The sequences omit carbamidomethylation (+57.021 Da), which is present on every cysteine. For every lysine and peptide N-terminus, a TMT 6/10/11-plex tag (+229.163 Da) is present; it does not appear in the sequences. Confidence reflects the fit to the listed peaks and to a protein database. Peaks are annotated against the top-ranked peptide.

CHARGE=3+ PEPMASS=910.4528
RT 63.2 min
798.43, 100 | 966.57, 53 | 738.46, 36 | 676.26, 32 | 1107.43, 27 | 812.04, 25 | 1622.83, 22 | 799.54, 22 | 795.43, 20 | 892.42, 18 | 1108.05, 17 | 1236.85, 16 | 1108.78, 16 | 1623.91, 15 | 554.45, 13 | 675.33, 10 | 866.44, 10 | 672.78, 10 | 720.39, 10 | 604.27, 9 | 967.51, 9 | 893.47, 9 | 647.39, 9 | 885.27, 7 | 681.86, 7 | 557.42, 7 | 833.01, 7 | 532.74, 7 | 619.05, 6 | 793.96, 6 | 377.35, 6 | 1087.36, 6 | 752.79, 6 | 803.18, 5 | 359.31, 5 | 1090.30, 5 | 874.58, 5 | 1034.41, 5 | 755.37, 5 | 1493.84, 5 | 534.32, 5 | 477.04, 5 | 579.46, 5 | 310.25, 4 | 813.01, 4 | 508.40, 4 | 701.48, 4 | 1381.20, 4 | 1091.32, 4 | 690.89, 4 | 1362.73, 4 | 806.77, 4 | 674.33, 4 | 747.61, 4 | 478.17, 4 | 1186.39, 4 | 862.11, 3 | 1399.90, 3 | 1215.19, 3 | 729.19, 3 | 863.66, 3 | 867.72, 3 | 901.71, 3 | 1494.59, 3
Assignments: [(557.42, "y(5)"), (701.48, "y(7) +GS"), (798.43, "y(8) +P"), (1107.43, "y(11) +PVL"), (554.45, "y(11)++"), (1236.85, "y(12) +E"), (619.05, "y(12)++"), (675.33, "y(13)++ +L"), (647.39, "b(10)++"), (1493.84, "b(12) +SL"), (747.61, "b(12)++"), (1622.83, "b(13) +E"), (812.04, "b(13)++"), (966.57, "b(16)++ +PVL"), (1087.36, "b(19)++ +PGS"), (1362.73, "b(11)-H2O"), (738.46, "b(12)-H2O++"), (803.18, "b(13)-H2O++"), (799.54, "y(8) isotope"), (1623.91, "b(13) isotope")]
Sequences that fit:
1. ESSPSWSTDSSLEPVLPGSPTPSR	probable
Share of listed intensity explained: 56%
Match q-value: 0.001
Source protein: LIM domain-containing protein 1 (Limd1, Q9QXD8)
Residues: 395-418
Neutral mass: 2728.337 Da
Residues whose order the peaks leave open: E1-S10, P14-L16, G18-S19, P20-R24

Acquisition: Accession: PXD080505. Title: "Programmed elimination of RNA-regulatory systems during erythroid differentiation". The study's record names Homo sapiens and Mus musculus. The sample: material: sorted blood reticulocytes; method: TMT multiplexed, SPS-MS3 with FAIMS; fraction: BPRP fraction 10. Digestion enzyme: trypsin. Spectra were acquired by CID fragmentation. Fragments were measured at unit resolution, so match them within 0.5 m/z.